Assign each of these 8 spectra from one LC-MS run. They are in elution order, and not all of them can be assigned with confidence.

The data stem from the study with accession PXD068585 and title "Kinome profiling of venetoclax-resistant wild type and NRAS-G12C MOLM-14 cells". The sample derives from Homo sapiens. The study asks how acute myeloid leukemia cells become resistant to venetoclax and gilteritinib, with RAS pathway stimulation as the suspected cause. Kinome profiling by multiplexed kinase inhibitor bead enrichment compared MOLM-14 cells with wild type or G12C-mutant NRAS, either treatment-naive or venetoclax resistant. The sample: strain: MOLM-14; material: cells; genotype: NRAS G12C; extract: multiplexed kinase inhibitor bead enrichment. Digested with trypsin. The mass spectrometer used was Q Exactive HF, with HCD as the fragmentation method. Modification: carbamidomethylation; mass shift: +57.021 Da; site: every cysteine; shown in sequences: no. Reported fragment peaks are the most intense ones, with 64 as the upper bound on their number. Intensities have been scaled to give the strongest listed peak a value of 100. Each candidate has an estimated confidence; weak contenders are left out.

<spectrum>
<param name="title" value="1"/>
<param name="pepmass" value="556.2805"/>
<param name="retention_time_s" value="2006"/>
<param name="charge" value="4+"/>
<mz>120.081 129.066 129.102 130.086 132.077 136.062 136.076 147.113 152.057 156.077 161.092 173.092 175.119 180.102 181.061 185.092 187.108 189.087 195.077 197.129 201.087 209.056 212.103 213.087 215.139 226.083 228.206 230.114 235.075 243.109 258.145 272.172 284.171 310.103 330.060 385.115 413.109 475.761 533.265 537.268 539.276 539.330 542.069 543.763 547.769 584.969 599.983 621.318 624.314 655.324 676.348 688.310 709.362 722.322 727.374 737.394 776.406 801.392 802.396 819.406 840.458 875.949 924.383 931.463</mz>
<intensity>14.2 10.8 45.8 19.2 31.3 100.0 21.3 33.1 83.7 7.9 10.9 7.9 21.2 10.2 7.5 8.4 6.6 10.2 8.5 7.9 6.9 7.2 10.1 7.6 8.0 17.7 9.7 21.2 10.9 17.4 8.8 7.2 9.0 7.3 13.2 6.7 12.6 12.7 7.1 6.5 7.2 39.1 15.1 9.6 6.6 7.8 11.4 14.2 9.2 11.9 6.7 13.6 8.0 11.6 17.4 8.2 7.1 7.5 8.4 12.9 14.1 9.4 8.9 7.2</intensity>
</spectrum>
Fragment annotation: {"147.11": "y1 +K", "284.17": "y2 +H", "688.31": "y5 +EQM[Oxidation]", "801.39": "y6 +L", "819.41": "y13++", "875.95": "y14++ +L", "243.11": "b2 +NQ", "129.10": "y1-H2O", "130.09": "y1-NH3", "624.31": "y5-CH4SO", "737.39": "y6-CH4SO", "931.46": "y15-NH3++", "226.08": "b2-NH3"}
Peptide call: NQTQLSNKHELQLEQM[Oxidation]HK
Reliability: very likely, 90%
Modified residues: oxidation on M16; Order not fixed by the main ion series: N1-Q2, T3-Q4, S6-Q12, E14-M16

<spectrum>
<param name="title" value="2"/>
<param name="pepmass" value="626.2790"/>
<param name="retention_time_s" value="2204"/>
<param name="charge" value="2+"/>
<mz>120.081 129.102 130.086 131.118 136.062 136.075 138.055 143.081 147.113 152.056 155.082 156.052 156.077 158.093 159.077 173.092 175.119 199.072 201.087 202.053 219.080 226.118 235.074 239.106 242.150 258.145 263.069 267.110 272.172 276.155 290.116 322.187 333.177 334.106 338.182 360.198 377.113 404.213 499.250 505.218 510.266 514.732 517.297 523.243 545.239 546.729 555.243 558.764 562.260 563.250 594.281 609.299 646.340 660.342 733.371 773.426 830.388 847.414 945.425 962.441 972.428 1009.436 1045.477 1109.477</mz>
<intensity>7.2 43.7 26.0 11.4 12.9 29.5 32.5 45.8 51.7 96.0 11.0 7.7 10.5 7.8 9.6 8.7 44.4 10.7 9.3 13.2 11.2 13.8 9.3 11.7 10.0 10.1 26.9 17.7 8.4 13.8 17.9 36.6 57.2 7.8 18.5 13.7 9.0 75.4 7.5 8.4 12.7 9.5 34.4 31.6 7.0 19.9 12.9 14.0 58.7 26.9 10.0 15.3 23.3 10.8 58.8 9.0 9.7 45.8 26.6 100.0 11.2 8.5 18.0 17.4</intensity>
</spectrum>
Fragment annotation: {"147.11": "y1 +K", "276.16": "y2 +E", "333.18": "y3 +G", "404.21": "y4 +A", "517.30": "y5 +I", "646.34": "y6 +E", "733.37": "y7 +S", "847.41": "y8 +N", "962.44": "y9 +D", "1109.48": "y10 +M[Oxidation]", "555.24": "y10++", "143.08": "b2 +AA", "290.12": "b3 +M[Oxidation]", "129.10": "y1-H2O", "130.09": "y1-NH3", "258.15": "y2-H2O", "830.39": "y8-NH3", "1045.48": "y10-CH4SO", "523.24": "y10-CH4SO++", "546.73": "y10-NH3++", "226.12": "b3-CH4SO", "594.28": "prec-CH4SO++", "219.08": "AM[Oxidation] internal", "235.07": "M[Oxidation]D-CO internal", "242.15": "IAG internal", "263.07": "M[Oxidation]D internal", "334.11": "AM[Oxidation]D internal", "377.11": "M[Oxidation]DN internal"}
Peptide call: AAM[Oxidation]DNSEIAGEK
Reliability: near certain, 99%
Modified residues: oxidation on M3; Order not fixed by the main ion series: none

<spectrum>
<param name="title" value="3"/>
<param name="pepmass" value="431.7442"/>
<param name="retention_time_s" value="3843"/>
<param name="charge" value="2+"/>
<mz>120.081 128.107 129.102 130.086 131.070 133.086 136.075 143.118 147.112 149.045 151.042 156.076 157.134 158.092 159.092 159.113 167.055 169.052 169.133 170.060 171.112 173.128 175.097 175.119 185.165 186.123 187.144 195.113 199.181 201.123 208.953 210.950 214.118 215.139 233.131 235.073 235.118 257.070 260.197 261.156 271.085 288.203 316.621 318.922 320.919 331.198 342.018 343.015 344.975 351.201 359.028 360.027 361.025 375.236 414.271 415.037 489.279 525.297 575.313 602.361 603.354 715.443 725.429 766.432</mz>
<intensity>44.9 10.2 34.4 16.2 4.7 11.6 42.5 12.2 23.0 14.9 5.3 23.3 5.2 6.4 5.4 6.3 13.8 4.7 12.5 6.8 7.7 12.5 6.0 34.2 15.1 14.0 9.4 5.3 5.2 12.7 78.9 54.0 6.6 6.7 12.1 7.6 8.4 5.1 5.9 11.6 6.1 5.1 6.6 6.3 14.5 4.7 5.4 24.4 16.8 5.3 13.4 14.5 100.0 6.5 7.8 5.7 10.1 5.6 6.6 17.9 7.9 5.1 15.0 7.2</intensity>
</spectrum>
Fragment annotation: {"175.12": "y1 +R", "375.24": "y3 +IS", "602.36": "y5 +NI", "715.44": "y6 +I", "158.09": "y1-NH3", "233.13": "a2"}
Peptide call: M[Oxidation]INIISR
Reliability: likely, 80%
Other candidates: M[Oxidation]LREGLK - long shot, 10%

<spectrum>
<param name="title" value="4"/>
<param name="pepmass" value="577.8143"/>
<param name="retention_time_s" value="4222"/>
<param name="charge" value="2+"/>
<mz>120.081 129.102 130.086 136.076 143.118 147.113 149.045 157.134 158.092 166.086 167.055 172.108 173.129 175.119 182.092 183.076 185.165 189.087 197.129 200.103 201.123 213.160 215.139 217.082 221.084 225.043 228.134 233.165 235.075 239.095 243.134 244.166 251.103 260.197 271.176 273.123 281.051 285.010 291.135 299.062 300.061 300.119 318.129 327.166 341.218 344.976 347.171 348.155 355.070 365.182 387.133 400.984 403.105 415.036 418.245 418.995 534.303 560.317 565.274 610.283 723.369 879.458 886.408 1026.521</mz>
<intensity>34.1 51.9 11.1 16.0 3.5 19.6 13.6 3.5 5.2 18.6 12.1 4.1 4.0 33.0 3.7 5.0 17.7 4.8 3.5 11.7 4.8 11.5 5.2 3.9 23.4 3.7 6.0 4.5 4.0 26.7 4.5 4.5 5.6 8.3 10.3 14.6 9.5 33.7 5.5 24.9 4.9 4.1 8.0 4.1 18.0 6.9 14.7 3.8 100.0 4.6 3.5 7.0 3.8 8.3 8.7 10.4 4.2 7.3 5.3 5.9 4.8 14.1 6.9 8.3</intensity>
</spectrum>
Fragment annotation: {"147.11": "y1 +K", "610.28": "y5", "723.37": "y6 +L", "879.46": "y8 +GV", "1026.52": "y9 +F", "129.10": "y1-H2O", "130.09": "y1-NH3", "120.08": "imm F"}
Peptide call: KFGVLSDNFK
Reliability: very likely, 90%
Modified residues: none; Order not fixed by the main ion series: G3-V4, S6-F9

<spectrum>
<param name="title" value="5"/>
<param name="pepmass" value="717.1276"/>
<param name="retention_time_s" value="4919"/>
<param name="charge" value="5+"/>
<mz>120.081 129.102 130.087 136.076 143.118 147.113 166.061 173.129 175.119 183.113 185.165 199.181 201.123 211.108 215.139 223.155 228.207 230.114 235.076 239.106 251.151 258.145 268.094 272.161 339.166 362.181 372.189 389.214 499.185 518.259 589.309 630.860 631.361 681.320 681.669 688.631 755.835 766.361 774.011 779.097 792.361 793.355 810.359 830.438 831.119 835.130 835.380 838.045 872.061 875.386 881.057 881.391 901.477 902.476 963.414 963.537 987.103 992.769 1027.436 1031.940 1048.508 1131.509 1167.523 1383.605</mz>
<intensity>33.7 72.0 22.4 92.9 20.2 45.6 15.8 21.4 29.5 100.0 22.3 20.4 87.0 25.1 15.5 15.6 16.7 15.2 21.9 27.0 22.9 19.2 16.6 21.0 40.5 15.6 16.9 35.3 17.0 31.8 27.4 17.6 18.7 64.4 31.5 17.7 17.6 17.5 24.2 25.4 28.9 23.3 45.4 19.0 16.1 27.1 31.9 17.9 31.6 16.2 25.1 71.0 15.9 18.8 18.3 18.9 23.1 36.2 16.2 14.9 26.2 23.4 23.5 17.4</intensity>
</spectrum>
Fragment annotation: {"147.11": "y1 +K", "389.21": "y3 +NQ", "518.26": "y4 +E", "681.32": "y5 +Y", "810.36": "y6 +E", "1167.52": "y9 +DEI", "1383.61": "y11 +SE", "963.41": "y16++", "1031.94": "y17++ +H", "774.01": "y20+++ +SGL", "129.10": "y1-H2O", "130.09": "y1-NH3", "258.15": "y2-NH3", "372.19": "y3-NH3", "792.36": "y6-H2O", "211.11": "b2-H2O", "339.17": "b3-H2O", "589.31": "b5-H2O", "1131.51": "b10-H2O", "201.12": "a2", "223.16": "IH-CO internal", "251.15": "IH internal", "120.08": "imm F", "136.08": "imm Y"}
Peptide call: EVQIHPDSDQISGLHGNSFHSEDEIEYENQK
Reliability: very likely, 90%
Modified residues: none; Order not fixed by the main ion series: E1-I11, S12-L14, G16-H20, S21-E22, D23-I25, N29-Q30

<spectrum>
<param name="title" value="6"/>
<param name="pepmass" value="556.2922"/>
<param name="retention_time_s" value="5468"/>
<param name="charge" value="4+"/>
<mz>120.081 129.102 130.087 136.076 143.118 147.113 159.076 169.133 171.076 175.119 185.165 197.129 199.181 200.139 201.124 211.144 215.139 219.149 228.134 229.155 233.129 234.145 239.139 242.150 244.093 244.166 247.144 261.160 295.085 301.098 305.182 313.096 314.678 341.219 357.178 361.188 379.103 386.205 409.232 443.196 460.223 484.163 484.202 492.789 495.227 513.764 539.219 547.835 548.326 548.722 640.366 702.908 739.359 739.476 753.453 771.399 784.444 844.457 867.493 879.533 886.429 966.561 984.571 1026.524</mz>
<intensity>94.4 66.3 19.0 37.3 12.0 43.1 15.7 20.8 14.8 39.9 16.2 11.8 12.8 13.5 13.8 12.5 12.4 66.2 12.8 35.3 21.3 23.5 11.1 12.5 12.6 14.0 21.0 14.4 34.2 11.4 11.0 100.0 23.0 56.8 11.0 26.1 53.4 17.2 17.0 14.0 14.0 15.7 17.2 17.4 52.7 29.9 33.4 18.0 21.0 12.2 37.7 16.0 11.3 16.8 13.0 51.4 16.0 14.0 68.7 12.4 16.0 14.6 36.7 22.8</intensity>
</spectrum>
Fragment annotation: {"175.12": "y1 +R", "409.23": "y3 +PH", "771.40": "y7", "386.21": "y7++", "1026.52": "y10 +PSA", "513.76": "y10++", "460.22": "b4", "443.20": "b4-NH3"}
Peptide call: QALM[Oxidation]PVILQDAPSAPGHAPHR
Reliability: very likely, 90%
Modified residues: oxidation on M4; Order not fixed by the main ion series: Q1-M4, P5-A11, P12-A14, P15-A18, P19-H20

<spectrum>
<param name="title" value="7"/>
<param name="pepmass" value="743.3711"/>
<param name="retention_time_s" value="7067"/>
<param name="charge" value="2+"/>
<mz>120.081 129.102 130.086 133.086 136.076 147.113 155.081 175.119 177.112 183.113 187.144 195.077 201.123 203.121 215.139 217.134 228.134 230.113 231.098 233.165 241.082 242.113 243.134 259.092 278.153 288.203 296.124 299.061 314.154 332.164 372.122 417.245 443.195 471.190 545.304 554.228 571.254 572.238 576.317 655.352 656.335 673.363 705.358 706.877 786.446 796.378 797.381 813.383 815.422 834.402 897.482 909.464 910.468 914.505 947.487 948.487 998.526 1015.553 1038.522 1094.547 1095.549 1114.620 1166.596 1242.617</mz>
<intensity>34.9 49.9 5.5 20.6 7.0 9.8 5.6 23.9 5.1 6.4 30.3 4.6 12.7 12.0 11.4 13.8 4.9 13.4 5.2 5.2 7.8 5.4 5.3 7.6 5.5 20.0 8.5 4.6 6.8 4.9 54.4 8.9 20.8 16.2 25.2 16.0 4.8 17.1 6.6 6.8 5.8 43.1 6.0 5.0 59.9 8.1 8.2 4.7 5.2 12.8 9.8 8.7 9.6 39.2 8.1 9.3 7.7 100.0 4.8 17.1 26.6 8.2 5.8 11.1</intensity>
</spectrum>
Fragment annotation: {"175.12": "y1 +R", "288.20": "y2 +L", "417.25": "y3 +E", "545.30": "y4 +Q", "673.36": "y5 +Q", "786.45": "y6 +L", "914.51": "y7 +Q", "1015.55": "y8 +T", "1114.62": "y9 +V", "241.08": "b2 +[Gln->pyro-Glu]-QE", "372.12": "b3 +M", "471.19": "b4 +V", "572.24": "b5 +T", "813.38": "b7 +QL", "655.35": "y5-H2O", "656.34": "y5-NH3", "897.48": "y7-NH3", "998.53": "y8-NH3", "554.23": "b5-H2O", "443.20": "a4", "183.11": "VT-H2O internal", "201.12": "VT internal", "230.11": "TQ internal", "243.13": "EL internal", "314.15": "MVT-H2O internal", "332.16": "MVT internal"}
Peptide call: [Gln->pyro-Glu]-QEMVTQLQQELR
Reliability: near certain, 99%
Modified residues: cyclisation to pyroglutamate on the N-terminus; Order not fixed by the main ion series: Q1-E2
Another precursor seems to contribute: TLKPGTM[Oxidation]SVQAFLEEANLMK, charge 3, m/z 742.05; its peaks: y1 147.11, b2 215.14, y2 278.15, y5 576.32, y6 705.36, y7 834.40, y8 947.49, y9 1094.55

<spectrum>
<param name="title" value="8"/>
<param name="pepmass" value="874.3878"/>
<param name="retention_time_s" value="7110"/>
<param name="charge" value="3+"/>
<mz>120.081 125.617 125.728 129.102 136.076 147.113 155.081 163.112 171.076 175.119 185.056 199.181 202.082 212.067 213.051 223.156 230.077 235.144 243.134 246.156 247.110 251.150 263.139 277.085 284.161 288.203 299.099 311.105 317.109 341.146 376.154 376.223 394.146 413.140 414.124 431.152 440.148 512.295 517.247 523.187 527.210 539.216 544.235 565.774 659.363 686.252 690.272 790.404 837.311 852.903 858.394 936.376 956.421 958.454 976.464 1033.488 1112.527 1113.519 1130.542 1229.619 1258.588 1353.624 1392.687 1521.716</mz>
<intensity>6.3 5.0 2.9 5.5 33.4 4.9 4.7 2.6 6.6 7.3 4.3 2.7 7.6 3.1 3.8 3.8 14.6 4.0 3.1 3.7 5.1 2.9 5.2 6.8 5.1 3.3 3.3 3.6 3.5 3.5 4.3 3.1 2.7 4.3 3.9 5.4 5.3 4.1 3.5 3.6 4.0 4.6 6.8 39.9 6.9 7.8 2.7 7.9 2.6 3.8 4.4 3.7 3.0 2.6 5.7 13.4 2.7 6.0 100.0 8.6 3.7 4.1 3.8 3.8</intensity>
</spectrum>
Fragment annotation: {"175.12": "y1 +R", "288.20": "y2 +L", "512.30": "y4 +SH", "659.36": "y5 +F", "790.40": "y6 +M", "976.46": "y8 +GE", "1033.49": "y9 +G", "517.25": "y9++", "1130.54": "y10 +P", "565.77": "y10++", "1229.62": "y11 +V", "1521.72": "y13 +EY", "230.08": "b2 +DN", "317.11": "b3 +S", "431.15": "b4 +N", "544.24": "b5 +L", "958.45": "y8-H2O", "1112.53": "y10-H2O", "1113.52": "y10-NH3", "212.07": "b2-H2O", "213.05": "b2-NH3", "299.10": "b3-H2O", "413.14": "b4-H2O", "414.12": "b4-NH3", "527.21": "b5-NH3", "690.27": "b6-NH3", "837.31": "b7-NH3", "936.38": "b8-NH3", "202.08": "a2", "155.08": "PG internal", "223.16": "HL-CO internal", "235.14": "YV-CO internal", "247.11": "M[Oxidation]V internal", "251.15": "HL internal", "263.14": "YV internal", "277.09": "M[Oxidation]E internal", "311.11": "YM[Oxidation] internal", "341.15": "PGGE internal", "376.15": "VM[Oxidation]E internal", "394.15": "M[Oxidation]VM[Oxidation] internal", "440.15": "M[Oxidation]EY internal", "523.19": "M[Oxidation]VM[Oxidation]E internal", "539.22": "VM[Oxidation]EY internal", "120.08": "imm F", "136.08": "imm Y"}
Peptide call: DNSNLYM[Oxidation]VM[Oxidation]EYVPGGEMFSHLR
Reliability: near certain, 99%
Modified residues: oxidation on M7 and oxidation on M9; Order not fixed by the main ion series: D1-N2, Y6-M9, E10-Y11, G15-E16, S19-H20